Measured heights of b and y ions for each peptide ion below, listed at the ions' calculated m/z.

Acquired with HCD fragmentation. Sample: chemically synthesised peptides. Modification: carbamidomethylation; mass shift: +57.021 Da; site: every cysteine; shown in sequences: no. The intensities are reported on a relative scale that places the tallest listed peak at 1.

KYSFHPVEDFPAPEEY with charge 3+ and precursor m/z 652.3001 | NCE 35
Peak: 182.081, Intensity: 1.00 "y1"
Peak: 292.166, Intensity: 0.02 "b2"
Peak: 311.124, Intensity: 0.09 "y2"
Peak: 380.692, Intensity: 0.01 "b6++"
Peak: 430.227, Intensity: 0.02 "b7++"
Peak: 440.166, Intensity: 0.01 "y3"
Peak: 494.748, Intensity: 0.03 "b8++"
Peak: 526.266, Intensity: 0.03 "b4"
Peak: 537.219, Intensity: 0.29 "y4"
Peak: 552.261, Intensity: 0.28 "b9++"
Peak: 608.256, Intensity: 0.01 "y5"
Peak: 625.796, Intensity: 0.28 "b10++"
Peak: 663.325, Intensity: 0.20 "b5"
Peak: 674.322, Intensity: 0.12 "b11++"
Peak: 709.841, Intensity: 0.17 "b12++"
Peak: 758.367, Intensity: 0.01 "b13++"
Peak: 760.378, Intensity: 0.04 "b6"
Peak: 859.446, Intensity: 0.03 "b7"
Peak: 988.489, Intensity: 0.02 "b8"
Peak: 1103.516, Intensity: 0.07 "b9"
Peak: 1250.584, Intensity: 0.13 "b10"

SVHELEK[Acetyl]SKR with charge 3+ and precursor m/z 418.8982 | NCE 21
Peak: 187.108, Intensity: 0.10 "b2"
Peak: 280.679, Intensity: 0.06 "y4++"
Peak: 324.167, Intensity: 0.07 "b3"
Peak: 390.246, Intensity: 0.04 "y3"
Peak: 401.743, Intensity: 0.06 "y6++"
Peak: 453.209, Intensity: 0.02 "b4"
Peak: 466.264, Intensity: 0.22 "y7++"
Peak: 534.793, Intensity: 1.00 "y8++"
Peak: 540.788, Intensity: 0.04 "b9++"
Peak: 560.352, Intensity: 0.01 "y4"
Peak: 689.394, Intensity: 0.01 "y5"
Peak: 695.336, Intensity: 0.01 "b6"
Peak: 802.478, Intensity: 0.02 "y6"

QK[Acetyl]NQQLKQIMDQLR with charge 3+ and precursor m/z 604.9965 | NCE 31
Peak: 175.119, Intensity: 0.16 "y1"
Peak: 288.203, Intensity: 0.03 "y2"
Peak: 299.171, Intensity: 0.04 "b2"
Peak: 388.210, Intensity: 0.03 "y6++"
Peak: 413.214, Intensity: 0.05 "b3"
Peak: 416.262, Intensity: 0.32 "y3"
Peak: 516.287, Intensity: 0.25 "y8++"
Peak: 531.289, Intensity: 0.42 "y4"
Peak: 541.273, Intensity: 0.05 "b4"
Peak: 572.829, Intensity: 0.11 "y9++"
Peak: 636.858, Intensity: 0.03 "y10++"
Peak: 662.329, Intensity: 1.00 "y5"
Peak: 700.888, Intensity: 0.04 "y11++"
Peak: 757.909, Intensity: 0.52 "y12++"
Peak: 775.413, Intensity: 0.83 "y6"
Peak: 842.962, Intensity: 0.18 "y13++"
Peak: 903.472, Intensity: 0.60 "y7"
Peak: 1031.567, Intensity: 0.22 "y8"
Peak: 1144.651, Intensity: 0.05 "y9"

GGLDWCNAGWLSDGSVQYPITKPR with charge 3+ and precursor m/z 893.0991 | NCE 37
Peak: 175.119, Intensity: 0.14 "y1"
Peak: 228.134, Intensity: 0.19 "b3"
Peak: 272.172, Intensity: 0.34 "y2"
Peak: 343.161, Intensity: 0.14 "b4"
Peak: 356.229, Intensity: 0.08 "y6++"
Peak: 400.267, Intensity: 0.12 "y3"
Peak: 437.761, Intensity: 0.03 "y7++"
Peak: 501.314, Intensity: 0.20 "y4"
Peak: 529.241, Intensity: 0.08 "b5"
Peak: 551.324, Intensity: 0.02 "y9++"
Peak: 614.398, Intensity: 0.09 "y5"
Peak: 623.351, Intensity: 0.02 "y11++"
Peak: 689.271, Intensity: 0.02 "b6"
Peak: 711.451, Intensity: 1.00 "y6"
Peak: 780.923, Intensity: 0.03 "y14++"
Peak: 874.351, Intensity: 0.02 "b8"
Peak: 874.515, Intensity: 0.36 "y7"
Peak: 902.473, Intensity: 0.03 "y16++"
Peak: 1002.573, Intensity: 0.30 "y8"
Peak: 1101.641, Intensity: 0.10 "y9"
Peak: 1188.674, Intensity: 0.08 "y10"
Peak: 1230.536, Intensity: 0.02 "b11"
Peak: 1245.695, Intensity: 0.20 "y11"
Peak: 1360.722, Intensity: 0.09 "y12"
Peak: 1447.754, Intensity: 0.19 "y13"
Peak: 1560.838, Intensity: 0.08 "y14"
Peak: 1803.939, Intensity: 0.02 "y16"

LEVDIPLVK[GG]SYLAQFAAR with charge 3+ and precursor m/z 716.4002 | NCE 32
Peak: 175.119, Intensity: 0.06 "y1"
Peak: 243.134, Intensity: 0.62 "b2"
Peak: 246.156, Intensity: 0.05 "y2"
Peak: 317.193, Intensity: 0.05 "y3"
Peak: 342.202, Intensity: 0.09 "b3"
Peak: 457.229, Intensity: 0.27 "b4"
Peak: 464.262, Intensity: 0.15 "y4"
Peak: 570.313, Intensity: 0.10 "b5"
Peak: 592.320, Intensity: 0.18 "y5"
Peak: 634.841, Intensity: 0.09 "y10++"
Peak: 663.357, Intensity: 0.34 "y6"
Peak: 667.366, Intensity: 0.04 "b6"
Peak: 684.375, Intensity: 0.14 "y11++"
Peak: 776.441, Intensity: 0.28 "y7"
Peak: 780.450, Intensity: 0.05 "b7"
Peak: 789.444, Intensity: 1.00 "y13++"
Peak: 845.986, Intensity: 0.10 "y14++"
Peak: 939.505, Intensity: 0.25 "y8"
Peak: 953.033, Intensity: 0.05 "y16++"
Peak: 1026.537, Intensity: 0.54 "y9"
Peak: 1268.675, Intensity: 0.30 "y10"
Peak: 1367.743, Intensity: 0.15 "y11"
Peak: 1480.827, Intensity: 0.04 "y12"
Peak: 1577.880, Intensity: 0.08 "y13"

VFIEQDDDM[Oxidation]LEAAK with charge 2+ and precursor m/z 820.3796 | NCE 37
Peak: 147.113, Intensity: 0.14 "y1"
Peak: 218.150, Intensity: 0.14 "y2"
Peak: 247.144, Intensity: 1.00 "b2"
Peak: 289.187, Intensity: 0.25 "y3"
Peak: 360.228, Intensity: 0.07 "b3"
Peak: 418.230, Intensity: 0.20 "y4"
Peak: 489.271, Intensity: 0.02 "b4"
Peak: 531.314, Intensity: 0.11 "y5"
Peak: 576.248, Intensity: 0.02 "y10++"
Peak: 678.349, Intensity: 0.07 "y6"
Peak: 793.376, Intensity: 0.05 "y7"
Peak: 908.403, Intensity: 0.05 "y8"
Peak: 1023.430, Intensity: 0.10 "y9"
Peak: 1151.489, Intensity: 0.04 "y10"
Peak: 1280.531, Intensity: 0.06 "y11"
Peak: 1393.615, Intensity: 0.02 "y12"

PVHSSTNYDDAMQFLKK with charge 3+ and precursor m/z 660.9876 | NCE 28
Peak: 147.113, Intensity: 0.28 "y1"
Peak: 197.128, Intensity: 0.24 "b2"
Peak: 275.208, Intensity: 0.26 "y2"
Peak: 334.187, Intensity: 0.25 "b3"
Peak: 362.175, Intensity: 0.14 "b7++"
Peak: 388.292, Intensity: 0.12 "y3"
Peak: 397.733, Intensity: 0.11 "y6++"
Peak: 433.252, Intensity: 0.26 "y7++"
Peak: 443.706, Intensity: 0.05 "b8++"
Peak: 490.765, Intensity: 0.25 "y8++"
Peak: 501.220, Intensity: 0.20 "b9++"
Peak: 535.360, Intensity: 0.24 "y4"
Peak: 548.279, Intensity: 0.12 "y9++"
Peak: 558.733, Intensity: 0.39 "b10++"
Peak: 594.252, Intensity: 0.17 "b11++"
Peak: 609.299, Intensity: 0.05 "b6"
Peak: 629.810, Intensity: 0.13 "y10++"
Peak: 663.419, Intensity: 0.32 "y5"
Peak: 723.342, Intensity: 0.55 "b7"
Peak: 723.801, Intensity: 0.12 "b13++"
Peak: 737.356, Intensity: 0.12 "y12++"
Peak: 780.872, Intensity: 0.16 "y13++"
Peak: 794.459, Intensity: 0.39 "y6"
Peak: 824.388, Intensity: 0.61 "y14++"
Peak: 865.496, Intensity: 0.26 "y7"
Peak: 886.405, Intensity: 0.05 "b8"
Peak: 892.917, Intensity: 1.00 "y15++"
Peak: 942.451, Intensity: 0.12 "y16++"
Peak: 980.523, Intensity: 0.45 "y8"
Peak: 1001.432, Intensity: 0.07 "b9"
Peak: 1095.550, Intensity: 0.42 "y9"
Peak: 1116.459, Intensity: 0.13 "b10"
Peak: 1187.496, Intensity: 0.13 "b11"
Peak: 1258.614, Intensity: 0.07 "y10"

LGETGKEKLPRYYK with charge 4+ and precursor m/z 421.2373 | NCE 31
Peak: 147.113, Intensity: 0.21 "y1"
Peak: 171.113, Intensity: 0.07 "b2"
Peak: 300.155, Intensity: 0.01 "b3"
Peak: 310.176, Intensity: 0.02 "y2"
Peak: 315.174, Intensity: 0.02 "y4++"
Peak: 363.700, Intensity: 0.08 "y5++"
Peak: 408.908, Intensity: 0.01 "y9+++"
Peak: 420.242, Intensity: 0.04 "y6++"
Peak: 422.232, Intensity: 0.08 "b8++"
Peak: 427.915, Intensity: 0.04 "y10+++"
Peak: 461.598, Intensity: 0.33 "y11+++"
Peak: 484.290, Intensity: 0.06 "y7++"
Peak: 504.612, Intensity: 0.06 "y12+++"
Peak: 512.612, Intensity: 0.02 "b13+++"
Peak: 523.619, Intensity: 1.00 "y13+++"
Peak: 548.811, Intensity: 0.09 "y8++"
Peak: 612.859, Intensity: 0.04 "y9++"
Peak: 641.369, Intensity: 0.16 "y10++"
Peak: 691.893, Intensity: 0.29 "y11++"
Peak: 726.393, Intensity: 0.22 "y5"
Peak: 839.477, Intensity: 0.06 "y6"
Peak: 843.457, Intensity: 0.01 "b8"
Peak: 967.572, Intensity: 0.02 "y7"
Peak: 1096.615, Intensity: 0.02 "y8"

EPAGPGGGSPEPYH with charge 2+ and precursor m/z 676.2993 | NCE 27
Peak: 156.077, Intensity: 0.30 "y1"
Peak: 227.103, Intensity: 0.03 "b2"
Peak: 298.140, Intensity: 0.03 "b3"
Peak: 319.140, Intensity: 0.04 "y2"
Peak: 355.161, Intensity: 0.05 "b4"
Peak: 416.193, Intensity: 0.54 "y3"
Peak: 499.222, Intensity: 1.00 "y10++"
Peak: 527.733, Intensity: 0.39 "y11++"
Peak: 563.252, Intensity: 0.19 "y12++"
Peak: 611.778, Intensity: 0.18 "y13++"
Peak: 642.288, Intensity: 0.40 "y5"
Peak: 710.310, Intensity: 0.05 "b9"
Peak: 729.320, Intensity: 0.14 "y6"
Peak: 786.342, Intensity: 0.22 "y7"
Peak: 843.363, Intensity: 0.31 "y8"
Peak: 900.385, Intensity: 0.26 "y9"
Peak: 936.406, Intensity: 0.10 "b11"
Peak: 997.437, Intensity: 0.37 "y10"
Peak: 1054.459, Intensity: 0.17 "y11"
Peak: 1125.496, Intensity: 0.12 "y12"
Peak: 1196.522, Intensity: 0.05 "b13"

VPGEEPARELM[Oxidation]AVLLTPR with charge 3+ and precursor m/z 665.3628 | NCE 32
Peak: 175.119, Intensity: 0.07 "y1"
Peak: 197.128, Intensity: 0.13 "b2"
Peak: 254.150, Intensity: 0.03 "b3"
Peak: 272.172, Intensity: 0.07 "y2"
Peak: 373.219, Intensity: 0.09 "y3"
Peak: 383.193, Intensity: 0.05 "b4"
Peak: 486.303, Intensity: 0.19 "y4"
Peak: 512.235, Intensity: 0.03 "b5"
Peak: 599.388, Intensity: 0.35 "y5"
Peak: 613.298, Intensity: 0.03 "b11++"
Peak: 648.816, Intensity: 0.14 "b12++"
Peak: 657.882, Intensity: 0.03 "y11++"
Peak: 693.400, Intensity: 0.03 "y12++"
Peak: 698.350, Intensity: 0.02 "b13++"
Peak: 698.456, Intensity: 0.09 "y6"
Peak: 741.927, Intensity: 0.82 "y13++"
Peak: 754.893, Intensity: 0.02 "b14++"
Peak: 769.493, Intensity: 0.11 "y7"
Peak: 806.448, Intensity: 0.30 "y14++"
Peak: 861.958, Intensity: 0.03 "b16++"
Peak: 870.969, Intensity: 0.20 "y15++"
Peak: 899.480, Intensity: 1.00 "y16++"
Peak: 948.006, Intensity: 0.29 "y17++"
Peak: 1078.553, Intensity: 0.01 "b10"
Peak: 1296.625, Intensity: 0.02 "b12"